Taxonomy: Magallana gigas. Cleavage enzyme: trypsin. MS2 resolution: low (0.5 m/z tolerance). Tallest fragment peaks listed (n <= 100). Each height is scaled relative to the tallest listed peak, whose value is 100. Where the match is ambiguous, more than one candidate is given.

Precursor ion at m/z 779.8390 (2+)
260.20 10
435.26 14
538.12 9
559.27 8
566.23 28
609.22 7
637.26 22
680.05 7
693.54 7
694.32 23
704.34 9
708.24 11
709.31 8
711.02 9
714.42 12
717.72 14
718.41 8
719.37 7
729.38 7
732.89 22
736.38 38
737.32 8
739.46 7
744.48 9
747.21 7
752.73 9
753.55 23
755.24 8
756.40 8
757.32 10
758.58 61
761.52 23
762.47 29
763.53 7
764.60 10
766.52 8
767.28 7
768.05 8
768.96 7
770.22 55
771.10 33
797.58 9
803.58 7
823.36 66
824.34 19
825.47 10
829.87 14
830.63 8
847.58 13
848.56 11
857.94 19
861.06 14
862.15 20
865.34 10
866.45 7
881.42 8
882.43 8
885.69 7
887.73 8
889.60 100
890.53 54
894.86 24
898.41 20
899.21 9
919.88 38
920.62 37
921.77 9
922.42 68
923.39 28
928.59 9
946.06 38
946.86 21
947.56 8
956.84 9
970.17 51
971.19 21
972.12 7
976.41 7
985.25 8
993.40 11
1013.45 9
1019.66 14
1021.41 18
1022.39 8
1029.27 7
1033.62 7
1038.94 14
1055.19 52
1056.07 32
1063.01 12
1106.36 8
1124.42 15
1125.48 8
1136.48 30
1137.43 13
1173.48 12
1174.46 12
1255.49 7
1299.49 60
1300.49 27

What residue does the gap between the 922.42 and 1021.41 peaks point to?
The observed gap, 98.99, agrees with the residue mass of valine (V), 99.07.

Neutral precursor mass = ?
The m/z less the proton mass (1.00728), all multiplied by 2, is 1557.663 Da.

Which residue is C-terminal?
It is arginine (R).

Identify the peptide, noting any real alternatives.
1. MQYDVVEQMMER	confident, 99%

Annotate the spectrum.
260.20  b2
435.26  y3
538.12  b4
566.23  y4
609.22  a5
637.26  b5
694.32  y5
714.42  y11 2+
718.41  b6-H2O
736.38  b6
737.32  b6 iso1
823.36  y6
824.34  y6 iso1
865.34  b7
922.42  y7
923.39  y7 iso1
976.41  b8-NH3
993.40  b8
1021.41  y8
1022.39  y8 iso1
1124.42  b9
1125.48  b9 iso1
1136.48  y9
1137.43  y9 iso1
1255.49  b10
1299.49  y10
1300.49  y10 iso1

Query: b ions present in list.
b2, b4, b5, b6, b7, b8, b9 and b10.

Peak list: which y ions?
y3, y4, y5, y6, y7, y8, y9, y10 and y11.

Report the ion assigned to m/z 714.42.
The peak at m/z 714.42 is assigned to y11 2+, which represents the last 11 residues (QYDVVEQMMER), charge 2+.

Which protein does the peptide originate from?
ATP-dependent Clp protease proteolytic subunit (A0A8W8NZ67), residues 183 to 194; it is shared, with other genes numbering 1.